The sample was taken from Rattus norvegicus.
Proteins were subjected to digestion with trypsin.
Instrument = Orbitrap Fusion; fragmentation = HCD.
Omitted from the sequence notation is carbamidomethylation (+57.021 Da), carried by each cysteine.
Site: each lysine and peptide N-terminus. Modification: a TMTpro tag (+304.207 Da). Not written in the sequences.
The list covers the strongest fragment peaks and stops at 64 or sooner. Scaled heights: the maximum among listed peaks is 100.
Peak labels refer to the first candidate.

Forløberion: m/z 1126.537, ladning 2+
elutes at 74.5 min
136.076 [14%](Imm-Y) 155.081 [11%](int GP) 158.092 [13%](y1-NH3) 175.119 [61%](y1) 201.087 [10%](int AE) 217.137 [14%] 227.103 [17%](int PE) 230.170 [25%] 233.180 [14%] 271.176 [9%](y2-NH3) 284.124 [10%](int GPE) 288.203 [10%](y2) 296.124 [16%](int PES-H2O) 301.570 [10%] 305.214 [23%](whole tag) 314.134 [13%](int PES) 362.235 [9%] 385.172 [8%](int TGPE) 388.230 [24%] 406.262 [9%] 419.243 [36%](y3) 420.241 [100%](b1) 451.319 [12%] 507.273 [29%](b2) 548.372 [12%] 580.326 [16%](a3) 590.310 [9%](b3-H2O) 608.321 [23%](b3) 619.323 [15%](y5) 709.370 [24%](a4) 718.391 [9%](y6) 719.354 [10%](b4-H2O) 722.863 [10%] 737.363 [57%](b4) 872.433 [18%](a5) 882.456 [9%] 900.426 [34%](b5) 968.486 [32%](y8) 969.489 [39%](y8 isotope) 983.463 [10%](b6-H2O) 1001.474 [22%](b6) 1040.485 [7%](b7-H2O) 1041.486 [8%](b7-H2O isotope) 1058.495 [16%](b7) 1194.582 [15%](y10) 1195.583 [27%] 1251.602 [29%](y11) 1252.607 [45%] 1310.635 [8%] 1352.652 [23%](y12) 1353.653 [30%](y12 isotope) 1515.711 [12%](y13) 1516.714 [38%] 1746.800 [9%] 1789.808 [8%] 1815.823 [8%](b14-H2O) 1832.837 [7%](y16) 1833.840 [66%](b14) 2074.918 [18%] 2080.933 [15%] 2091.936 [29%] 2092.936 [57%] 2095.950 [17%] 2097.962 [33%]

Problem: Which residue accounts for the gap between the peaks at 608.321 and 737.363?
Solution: The residue matching the gap of 129.042 is glutamate (E), residue mass 129.043.

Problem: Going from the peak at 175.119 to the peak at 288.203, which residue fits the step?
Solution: The interval measures 113.084 and matches leucine or isoleucine (L/I), residue mass 113.084.

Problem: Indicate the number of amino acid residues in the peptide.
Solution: Residue count: 17.

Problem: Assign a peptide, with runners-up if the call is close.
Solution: DSTEYTGPESYVAEMIR
Confidence in the match: 99%

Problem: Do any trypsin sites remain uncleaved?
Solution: The peptide contains none.

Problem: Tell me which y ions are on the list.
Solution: y1, y2, y3, y5, y6, y8, y10, y11, y12, y13 and y16.

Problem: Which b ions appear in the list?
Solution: b1, b2, b3, b4, b5, b6, b7 and b14.